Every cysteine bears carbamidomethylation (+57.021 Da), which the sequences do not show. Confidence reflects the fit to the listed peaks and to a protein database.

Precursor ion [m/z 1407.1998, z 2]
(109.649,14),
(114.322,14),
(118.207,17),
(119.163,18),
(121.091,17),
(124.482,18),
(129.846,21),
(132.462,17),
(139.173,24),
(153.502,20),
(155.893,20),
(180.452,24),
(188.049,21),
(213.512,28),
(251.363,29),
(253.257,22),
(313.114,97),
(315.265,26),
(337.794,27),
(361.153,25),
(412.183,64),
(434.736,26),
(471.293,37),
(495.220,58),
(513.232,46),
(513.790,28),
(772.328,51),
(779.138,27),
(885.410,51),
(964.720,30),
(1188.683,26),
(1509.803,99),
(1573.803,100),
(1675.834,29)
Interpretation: [+26.0157]-NDGVTMQIGQAVPGFNEALLNM[+15.9949]PVGAK, probability 0.30; [+26.0157]-NDGVTMQIGQAVP[+15.9949]GFNEALLNMPVGAK, probability 0.05
Localization is not certain.
Fragment assignments, assuming the first:
313.114,b3
361.153,internal TMQ
412.183,b4
471.293,y5
495.220,b5-H2O
513.232,b5
772.328,b7
885.410,b8
1509.803,y15-CH4SO
1573.803,y15

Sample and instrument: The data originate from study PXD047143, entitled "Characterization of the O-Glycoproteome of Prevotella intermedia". Sampled organism(s): Prevotella intermedia ATCC 25611 = DSM 20706. Conditions of this sample: strain: ATCC 25611. Peptides were generated by digestion with trypsin. Mass spectrometer used: Orbitrap Fusion Lumos.